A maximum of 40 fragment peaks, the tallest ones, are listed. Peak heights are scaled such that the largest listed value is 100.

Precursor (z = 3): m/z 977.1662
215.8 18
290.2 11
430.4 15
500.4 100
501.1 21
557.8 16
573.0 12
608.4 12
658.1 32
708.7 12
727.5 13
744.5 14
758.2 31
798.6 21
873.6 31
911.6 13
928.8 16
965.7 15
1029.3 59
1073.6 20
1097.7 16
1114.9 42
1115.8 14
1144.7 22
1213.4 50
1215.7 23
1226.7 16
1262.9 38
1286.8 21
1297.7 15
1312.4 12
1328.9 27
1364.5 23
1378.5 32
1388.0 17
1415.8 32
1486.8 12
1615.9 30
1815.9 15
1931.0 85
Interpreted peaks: {"430.4": "y3 +RVR", "215.8": "y3²⁺", "744.5": "y7", "500.4": "y10²⁺ +ALA", "557.8": "y11²⁺ +D", "758.2": "y15²⁺", "1029.3": "y21²⁺", "1114.9": "y23²⁺ +GD", "290.2": "b3 +AFA", "873.6": "b9", "1073.6": "b11 +SI", "1144.7": "b12 +A", "573.0": "b12²⁺", "1215.7": "b13 +A", "608.4": "b13²⁺", "1286.8": "b14 +A", "1415.8": "b15 +E", "708.7": "b15²⁺", "1486.8": "b16 +A", "1615.9": "b17 +E", "1815.9": "b19 +AE", "1931.0": "b20 +D", "1328.9": "b28²⁺", "1378.5": "b29²⁺ +V", "727.5": "y7-NH3", "798.6": "y8-NH3", "911.6": "y9-NH3", "1226.7": "y12-NH3", "1297.7": "y13-NH3", "928.8": "y19²⁺ or y9"}
Candidate peptides:
* AFAVVGRGDSIAAAEAEAEDALAAAGDRVR: 99%
PTMs: none | Chemical formula: C123H201N39O44 | Precursor mass error: +2.7 ppm | Measured neutral mass: 2928.477 Da | Order taken from the database: A1-A3, V4-R7, G8-D9, S10-I11, A18-E19, A21-A23, A24-D27

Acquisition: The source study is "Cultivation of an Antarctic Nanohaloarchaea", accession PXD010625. Enzyme: trypsin. Instrument used: Orbitrap Fusion Lumos. Fragment m/z values are accurate only to about 0.5.